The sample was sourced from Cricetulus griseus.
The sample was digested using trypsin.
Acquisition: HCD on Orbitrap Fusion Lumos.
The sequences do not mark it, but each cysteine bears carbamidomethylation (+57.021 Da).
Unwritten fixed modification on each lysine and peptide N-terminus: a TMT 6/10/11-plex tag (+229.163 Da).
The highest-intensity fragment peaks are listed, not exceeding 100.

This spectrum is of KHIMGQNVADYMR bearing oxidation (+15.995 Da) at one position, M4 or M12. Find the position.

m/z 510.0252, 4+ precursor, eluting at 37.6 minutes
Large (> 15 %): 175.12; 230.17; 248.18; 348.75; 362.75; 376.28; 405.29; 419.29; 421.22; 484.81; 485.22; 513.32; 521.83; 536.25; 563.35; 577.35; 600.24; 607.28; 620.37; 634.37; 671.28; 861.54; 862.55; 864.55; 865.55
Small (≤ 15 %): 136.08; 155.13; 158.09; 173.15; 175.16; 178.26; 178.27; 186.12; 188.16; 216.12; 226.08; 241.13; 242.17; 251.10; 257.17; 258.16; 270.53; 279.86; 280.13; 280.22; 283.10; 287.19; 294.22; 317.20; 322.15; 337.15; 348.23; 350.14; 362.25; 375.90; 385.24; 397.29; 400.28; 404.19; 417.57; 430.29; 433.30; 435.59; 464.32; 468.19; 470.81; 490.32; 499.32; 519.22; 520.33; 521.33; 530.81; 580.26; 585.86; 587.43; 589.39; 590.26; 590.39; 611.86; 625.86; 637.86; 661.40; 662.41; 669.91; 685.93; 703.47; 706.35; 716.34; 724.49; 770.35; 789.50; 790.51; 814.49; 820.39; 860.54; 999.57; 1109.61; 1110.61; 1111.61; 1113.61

KHIMGQNVADYM(ox)R, modified at M12. A modification at M12 accounts for b(4)²⁺ at 484.81, b(6)²⁺ at 577.35 and b(7)²⁺ at 634.37, whereas one at M4 does not.

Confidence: firm
Peak labels: imm. Y (136.08); y(1)-NH3 (158.09); y(1) (175.12); cleaved tag (230.17); b(2)³⁺ (242.17); y(2)-CH4SO (258.16); b(3)³⁺ (279.86); b(1)²⁺ (294.22); y(2) (322.15); internal ADY (350.14); b(2)²⁺ (362.75); b(6)³⁺ (385.24); b(3)²⁺ (419.29); y(3)-CH4SO (421.22); y(3)-NH3 (468.19); b(4)²⁺ (484.81); y(3) (485.22); b(5)²⁺ (513.32); y(4)-CH4SO (536.25); b(6)²⁺ (577.35); b(1) (587.43); y(4) (600.24); y(5)-CH4SO (607.28); b(7)-NH3²⁺ (625.86); b(7)²⁺ (634.37); y(5) (671.28); y(6)-CH4SO (706.35); b(2) (724.49); y(6) (770.35); y(7)-CH4SO (820.39)